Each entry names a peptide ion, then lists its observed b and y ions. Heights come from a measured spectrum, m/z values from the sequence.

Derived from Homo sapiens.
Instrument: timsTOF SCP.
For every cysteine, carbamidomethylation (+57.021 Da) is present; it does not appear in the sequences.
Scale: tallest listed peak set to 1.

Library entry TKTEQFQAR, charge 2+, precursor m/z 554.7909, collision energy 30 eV
230.15	0.629 b2
331.20	0.889 b3
374.21	0.414 y3
460.24	0.685 b4
521.28	0.747 y4
588.30	0.340 b5
649.34	0.278 y5
778.38	0.549 y6
863.43	0.580 b7
879.43	1.000 y7
1007.53	0.247 y8

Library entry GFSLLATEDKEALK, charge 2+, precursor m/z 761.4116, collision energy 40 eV
292.13	0.312 b3
331.23	0.350 y3
405.21	1.000 b4
460.28	0.191 y4
518.30	0.366 b5
588.37	0.798 y5
589.33	0.317 b6
690.38	0.235 b7
703.40	0.475 y6
832.44	0.546 y7
933.49	0.432 y8
1004.53	0.503 y9
1062.55	0.361 b10
1117.61	0.306 y10

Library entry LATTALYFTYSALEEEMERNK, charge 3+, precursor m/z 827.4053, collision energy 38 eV
286.18	0.571 b3
387.22	0.810 b4
417.26	0.422 y3
458.26	0.578 b5
468.22	0.789 y7^2
571.34	0.211 b6
624.80	0.979 y10^2
668.31	0.354 y11^2
677.34	0.333 y5
749.85	0.422 y12^2
800.37	0.633 y13^2
873.90	0.578 y14^2
935.43	0.374 y7
955.44	0.680 y15^2
1011.98	1.000 y16^2
1047.50	0.952 y17^2
1064.47	0.259 y8
1098.02	0.272 y18^2
1148.54	0.381 y19^2
1177.55	0.510 y9
1184.06	0.578 y20^2
1248.59	0.320 y10

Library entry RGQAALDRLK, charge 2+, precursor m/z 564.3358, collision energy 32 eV
342.19	0.735 b3
413.23	0.469 b4
416.30	1.000 y3
484.26	0.602 b5
712.37	0.541 b7
971.56	0.684 y9
981.56	0.888 b9